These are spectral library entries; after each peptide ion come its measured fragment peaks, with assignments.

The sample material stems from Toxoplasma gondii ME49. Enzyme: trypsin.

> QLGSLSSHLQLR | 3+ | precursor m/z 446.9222
(147.113 3%);
(173.128 11%);
(175.119 11%) y1;
(196.144 17%);
(197.128 36%);
(214.155 13%) a2;
(219.149 8%);
(224.139 3%) b2-H2O;
(225.123 11%) b2-NH3;
(240.134 7%);
(249.160 11%);
(276.134 3%);
(277.155 4%);
(288.203 5%) y2;
(308.678 7%);
(333.706 25%) y5^2+;
(341.182 7%);
(351.166 9%);
(359.240 3%);
(360.537 6%);
(368.216 3%) y6-H2O^2+;
(369.177 4%) b4-NH3;
(377.222 10%) y6^2+;
(382.707 7%);
(387.720 4%);
(396.704 7%) b8-H2O^2+;
(398.232 6%);
(410.838 9%);
(416.262 17%) y3;
(419.829 4%);
(420.738 38%) y7^2+;
(421.899 3%);
(428.845 14%);
(434.798 3%);
(434.914 9%);
(435.242 4%);
(437.816 4%);
(440.918 100%) parent-H2O^3+;
(453.246 4%) b9-H2O^2+;
(468.275 4%) y8-H2O^2+;
(477.280 28%) y8^2+;
(506.310 7%);
(511.790 5%) y9-H2O^2+;
(516.316 3%);
(520.796 11%) y9^2+;
(529.346 34%) y4;
(531.297 6%);
(532.326 4%);
(540.302 24%) y10-H2O^2+;
(549.307 70%) y10^2+;
(550.298 5%);
(556.617 5%);
(562.622 3%);
(568.311 4%) b6-H2O;
(605.849 4%) y11^2+;
(616.350 18%);
(637.330 3%);
(645.368 6%);
(646.372 9%);
(655.342 9%) b7-H2O;
(666.405 14%) y5;
(682.353 4%);
(753.437 7%) y6;
(840.470 19%) y7
Conf.: secure

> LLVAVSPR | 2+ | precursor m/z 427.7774
(169.061 3%);
(171.113 10%) internal-VA;
(175.119 8%) y1;
(183.149 5%);
(185.165 5%);
(187.071 5%);
(199.180 56%) a2;
(201.123 3%);
(211.144 5%);
(217.133 2%);
(227.175 51%) b2;
(254.150 12%);
(255.146 3%) y2-NH3;
(257.140 3%);
(272.172 7%) y2;
(276.678 3%);
(278.178 18%);
(282.145 4%);
(284.197 2%) internal-LVA;
(326.244 6%) b3;
(327.203 4%);
(329.194 2%);
(341.194 4%) y3-H2O;
(342.179 4%) y3-NH3;
(345.213 26%);
(348.699 3%);
(359.203 18%) y3;
(376.184 2%);
(378.242 7%);
(385.718 3%);
(387.821 3%);
(388.218 3%);
(391.813 8%);
(397.281 2%) b4;
(399.798 3%);
(401.214 7%);
(403.809 3%);
(408.961 2%);
(409.842 13%);
(418.727 7%);
(419.215 3%);
(453.271 2%);
(458.272 33%) y4;
(478.220 3%);
(484.303 2%);
(501.286 2%);
(529.309 52%) y5;
(531.272 2%);
(545.340 4%);
(547.871 2%);
(555.350 47%);
(561.350 3%);
(570.303 4%);
(591.339 3%);
(598.301 3%);
(615.309 3%);
(628.378 100%) y6;
(646.786 2%);
(648.339 3%);
(658.425 3%);
(691.391 3%);
(696.805 2%);
(717.371 3%);
(741.462 8%) y7
Conf.: secure

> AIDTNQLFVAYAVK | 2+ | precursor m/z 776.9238
(157.132 54%) a2;
(159.092 24%);
(169.099 39%);
(175.097 100%);
(185.138 32%);
(187.092 23%);
(201.119 16%);
(217.088 20%);
(246.159 19%);
(270.136 20%);
(286.125 17%);
(300.155 16%) b3;
(306.151 65%);
(307.164 27%);
(334.155 33%);
(385.178 24%);
(401.203 16%) b4;
(480.274 20%);
(551.319 30%) y5;
(578.273 17%);
(578.774 26%);
(650.371 22%);
(685.797 16%);
(700.344 23%);
(755.462 19%);
(767.875 18%);
(770.447 31%);
(772.712 29%);
(797.455 50%) y7;
(837.891 23%);
(838.391 40%);
(838.929 24%);
(846.431 17%);
(848.389 34%);
(867.404 24%);
(893.484 17%);
(900.411 20%);
(900.944 16%);
(910.541 40%) y8;
(918.073 25%);
(918.441 28%);
(918.779 24%);
(924.091 20%);
(924.763 16%);
(943.936 30%);
(944.470 20%);
(947.785 20%);
(948.142 33%);
(972.481 70%);
(980.465 17%);
(981.459 29%);
(986.151 17%);
(989.478 17%);
(1018.489 29%);
(1019.515 24%);
(1021.530 21%);
(1029.995 29%);
(1038.595 27%) y9;
(1079.540 17%);
(1080.513 55%);
(1096.484 16%);
(1116.041 28%);
(1152.644 19%) y10;
(1368.715 35%) y12
Conf.: secure

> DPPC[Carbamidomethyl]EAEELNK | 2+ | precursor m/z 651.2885
(147.112 6%) y1;
(167.081 5%);
(168.077 2%);
(171.076 2%);
(185.092 61%) a2;
(196.060 5%);
(213.088 25%) b2;
(226.119 4%);
(230.090 2%);
(244.128 2%) y2-NH3;
(258.091 4%);
(261.150 8%);
(262.159 2%);
(292.127 4%) b3-H2O;
(310.139 5%) b3;
(374.240 5%) y3;
(387.132 3%) internal-PC[Carbamidomethyl]E;
(470.175 3%) b4;
(503.282 4%) y4;
(504.262 4%);
(510.930 3%);
(527.781 2%);
(534.888 2%);
(536.743 2%);
(545.247 12%) y9^2+;
(545.749 53%);
(546.312 2%);
(553.280 2%);
(560.296 2%);
(562.573 3%);
(569.074 2%);
(585.270 4%);
(587.213 2%) internal-PC[Carbamidomethyl]EAE;
(593.774 10%) y10^2+;
(594.275 49%);
(597.733 2%);
(599.170 4%);
(601.773 2%);
(602.190 2%);
(612.697 2%);
(615.834 2%);
(619.779 2%);
(632.326 4%) y5;
(633.733 6%);
(634.270 8%);
(642.783 8%);
(703.362 6%) y6;
(704.365 8%);
(716.255 4%) internal-PC[Carbamidomethyl]EAEE;
(740.327 2%);
(814.322 4%);
(815.398 3%);
(830.345 7%);
(832.404 6%) y7;
(833.408 10%);
(929.348 2%);
(944.383 3%);
(992.434 6%) y8;
(993.438 15%);
(1042.428 6%);
(1072.483 4%);
(1073.465 5%);
(1089.488 24%) y9;
(1090.491 100%)
Conf.: secure

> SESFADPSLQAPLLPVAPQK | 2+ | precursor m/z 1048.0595
(217.083 11%) b2;
(235.108 10%) internal-SF;
(252.134 9%);
(286.105 15%) b3-H2O;
(288.122 13%);
(304.113 7%) b3;
(306.145 8%) internal-SFA;
(372.223 46%) y3;
(405.192 8%);
(421.176 16%);
(426.235 13%) y4-NH3;
(433.172 18%) b4-H2O;
(443.261 22%) y4;
(497.272 10%) internal-PSLQA;
(522.225 10%) b5;
(601.225 10%);
(612.301 8%);
(619.236 12%) b6-H2O;
(637.248 21%) b6;
(639.382 92%) y6;
(685.331 10%);
(729.937 48%) y14^2+;
(752.467 11%) y7;
(798.403 9%);
(799.482 12%);
(802.500 9%);
(868.723 8%);
(884.969 11%);
(893.189 11%);
(904.764 8%);
(905.299 9%);
(910.548 9%);
(929.970 8%);
(934.417 12%) b9;
(935.440 7%);
(944.440 9%);
(960.555 13%);
(962.604 87%) y9;
(963.581 7%);
(964.548 8%);
(970.448 10%);
(977.540 10%);
(981.314 9%);
(988.328 8%);
(1002.307 13%);
(1033.632 48%) y10;
(1035.562 10%);
(1036.680 9%);
(1038.973 12%);
(1055.226 9%);
(1088.535 8%);
(1133.483 23%);
(1142.089 8%);
(1144.674 10%) y11-NH3;
(1161.701 34%) y11;
(1166.637 9%);
(1220.590 11%);
(1276.609 7%);
(1279.636 17%);
(1320.657 7%);
(1391.721 11%);
(1456.733 16%) b14;
(1458.868 100%) y14;
(1573.903 17%) y15
Conf.: secure

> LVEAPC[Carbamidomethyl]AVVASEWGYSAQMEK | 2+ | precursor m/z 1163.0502
(185.165 17%) a2;
(213.160 43%) b2;
(258.091 12%) internal-PC[Carbamidomethyl];
(329.127 15%) internal-APC[Carbamidomethyl];
(342.203 31%) b3;
(385.244 7%) a4;
(407.196 22%) y3;
(413.240 18%) b4;
(428.197 44%) internal-PC[Carbamidomethyl]AV;
(499.234 10%);
(511.198 9%);
(527.265 23%) internal-PC[Carbamidomethyl]AVV;
(598.302 25%) internal-PC[Carbamidomethyl]AVVA;
(606.292 16%) y5;
(693.323 24%) y6;
(741.359 25%) b7;
(756.351 8%);
(840.429 33%) b8;
(856.386 9%) y7;
(878.944 9%);
(879.826 8%);
(890.721 10%);
(913.408 43%) y8;
(939.499 15%) b9;
(956.933 60%) y17^2+;
(957.157 10%);
(985.218 14%);
(992.453 22%) y18^2+;
(996.456 12%);
(1003.927 9%);
(1014.544 17%);
(1014.902 9%);
(1023.232 7%);
(1024.121 10%);
(1045.202 8%);
(1054.253 9%);
(1056.972 8%) y19^2+;
(1061.725 8%);
(1074.908 7%);
(1080.953 7%);
(1092.206 13%);
(1099.490 36%) y9;
(1130.192 8%);
(1139.794 12%);
(1154.026 11%);
(1170.081 12%);
(1174.535 16%);
(1177.734 12%);
(1192.147 8%);
(1228.532 18%) y10;
(1251.830 8%);
(1315.564 41%) y11;
(1368.631 10%);
(1386.599 89%) y12;
(1405.326 15%);
(1410.763 10%);
(1444.133 8%);
(1472.874 10%);
(1485.671 100%) y13;
(1545.643 9%);
(1584.742 36%) y14;
(1609.683 9%);
(1655.771 14%) y15;
(1662.791 9%)
Conf.: secure